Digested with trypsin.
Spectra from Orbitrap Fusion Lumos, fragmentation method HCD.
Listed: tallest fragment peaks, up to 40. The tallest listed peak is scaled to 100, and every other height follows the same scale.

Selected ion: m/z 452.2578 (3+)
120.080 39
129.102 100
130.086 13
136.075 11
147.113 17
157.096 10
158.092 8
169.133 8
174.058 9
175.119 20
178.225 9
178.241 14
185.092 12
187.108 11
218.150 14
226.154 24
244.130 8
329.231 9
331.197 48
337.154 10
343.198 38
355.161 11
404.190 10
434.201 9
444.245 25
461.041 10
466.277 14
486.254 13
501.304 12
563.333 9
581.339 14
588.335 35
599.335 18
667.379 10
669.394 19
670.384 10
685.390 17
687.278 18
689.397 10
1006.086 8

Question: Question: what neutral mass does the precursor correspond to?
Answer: Result 1353.752 Da; calc: (m/z − 1.00728) × 3.

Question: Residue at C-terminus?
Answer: Lysine, symbol K.

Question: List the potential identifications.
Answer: {"DKELLAPSGLPSK": "99%"}

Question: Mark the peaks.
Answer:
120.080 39 ?
129.102 100 y1-H2O
130.086 13 y1-NH3
136.075 11 ?
147.113 17 y1
157.096 10 y3-H2O^2+
158.092 8 ?
169.133 8 ?
174.058 9 ?
175.119 20 ?
178.225 9 ?
178.241 14 ?
185.092 12 ?
187.108 11 ?
218.150 14 ?
226.154 24 ?
244.130 8 b2
329.231 9 ?
331.197 48 y3
337.154 10 ?
343.198 38 y7^2+
355.161 11 b3-H2O
404.190 10 ?
434.201 9 ?
444.245 25 ?
461.041 10 ?
466.277 14 ?
486.254 13 b4
501.304 12 y5
563.333 9 ?
581.339 14 ?
588.335 35 y6
599.335 18 b5
667.379 10 y7-H2O
669.394 19 ?
670.384 10 b6
685.390 17 y7
687.278 18 ?
689.397 10 ?
1006.086 8 ?

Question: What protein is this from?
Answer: Kinesin-like protein KIF21A (Kif21a, Q9QXL2), residues 1210 to 1222.